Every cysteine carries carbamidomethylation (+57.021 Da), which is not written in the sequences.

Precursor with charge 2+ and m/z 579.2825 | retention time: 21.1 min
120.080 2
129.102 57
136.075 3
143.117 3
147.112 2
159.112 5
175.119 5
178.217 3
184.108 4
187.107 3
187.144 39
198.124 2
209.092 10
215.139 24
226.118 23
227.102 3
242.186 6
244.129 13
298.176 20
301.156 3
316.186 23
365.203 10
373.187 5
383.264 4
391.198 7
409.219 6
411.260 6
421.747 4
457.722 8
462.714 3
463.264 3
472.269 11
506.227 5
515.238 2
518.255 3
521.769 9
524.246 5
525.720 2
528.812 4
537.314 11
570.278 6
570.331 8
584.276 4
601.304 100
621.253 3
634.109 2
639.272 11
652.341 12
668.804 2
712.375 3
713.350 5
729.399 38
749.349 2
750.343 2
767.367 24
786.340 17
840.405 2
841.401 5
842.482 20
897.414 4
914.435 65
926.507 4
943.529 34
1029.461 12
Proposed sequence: DKFDDSFRK
Match probability: 90%
Intensity explained: 35%; Cleavages seen: 6 of 8; Neutral mass: 1156.550 Da
Ion assignments: imm(F) = 120.080, y1-18 = 129.102, y1 = 147.112, b2-18 = 226.118, b2-17 = 227.102, b2 = 244.129, b3-18 = 373.187, b3 = 391.198, y7^2+ = 457.722, b4 = 506.227, y8^2+ = 521.769, y4 = 537.314, parent-18^2+ = 570.278, b5 = 621.253, y5 = 652.341, y6-18 = 749.349, y6-17 = 750.343, y6 = 767.367, y7-17 = 897.414, y7 = 914.435

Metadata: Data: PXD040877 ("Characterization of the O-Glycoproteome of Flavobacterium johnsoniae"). Material from Flavobacterium johnsoniae UW101 was analysed. Sample conditions: strain: UW101; extract: SDS-PAGE gel bands, trypsin digest. Enzyme: trypsin. Spectra were acquired on Orbitrap Fusion Lumos.